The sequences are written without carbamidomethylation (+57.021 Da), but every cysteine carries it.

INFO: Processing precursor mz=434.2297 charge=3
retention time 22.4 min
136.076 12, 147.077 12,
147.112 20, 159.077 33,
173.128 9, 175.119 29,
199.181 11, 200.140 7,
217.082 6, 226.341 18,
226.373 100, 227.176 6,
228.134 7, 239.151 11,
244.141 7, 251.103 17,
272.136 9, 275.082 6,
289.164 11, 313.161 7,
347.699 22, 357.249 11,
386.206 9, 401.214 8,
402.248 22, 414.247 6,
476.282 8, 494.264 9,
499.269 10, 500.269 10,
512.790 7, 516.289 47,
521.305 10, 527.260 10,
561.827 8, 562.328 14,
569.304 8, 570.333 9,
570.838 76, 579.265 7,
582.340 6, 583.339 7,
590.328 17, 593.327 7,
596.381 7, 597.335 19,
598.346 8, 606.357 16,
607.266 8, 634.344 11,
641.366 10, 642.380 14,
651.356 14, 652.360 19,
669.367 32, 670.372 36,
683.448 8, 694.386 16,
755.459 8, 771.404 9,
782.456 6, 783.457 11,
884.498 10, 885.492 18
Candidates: {"SSELIHSGELTK": 0.90}
Elemental formula: C55H93N15O21
Precursor mass error: +0.2 ppm
Bond coverage: 5 of 11
Source protein: Spermatogenesis-associated protein 13 (SPATA13, Q96N96)
Residues: 453-464
Taxon: Homo sapiens
Precursor neutral mass: 1299.667 Da
Stretches of unproven order: S1-L4, S7-L10
Fragment matches: 147.112 y1, 634.344 y6, 771.404 y7, 386.206 y7^2, 884.498 y8, 527.260 b10^2, 147.077 a2
Likely co-fragmented peptide: SAVRPASLNLNR (3+, m/z 433.25): 159.077 b2, 175.119 y1, 289.164 y2, 402.248 y3, 414.247 b4, 516.289 y4, 582.340 b6, 669.367 b7, 782.456 b8

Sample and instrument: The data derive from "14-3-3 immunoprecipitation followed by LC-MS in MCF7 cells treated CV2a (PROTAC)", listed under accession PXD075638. Organism(s): Homo sapiens. Pan-14-3-3 antibody immunoprecipitation from 1 mg lysate on protein A/G magnetic beads, on-bead trypsin digestion, C18 desalting; nanoLC C18 50 cm, 68 min gradient, Orbitrap Exploris 480, DDA HCD positive mode. Conditions of this sample: strain: MCF7; material: cells; extract: pan-14-3-3 immunoprecipitation. Digested with trypsin. The mass spectrometer used was Orbitrap Exploris 480, with HCD as the fragmentation method.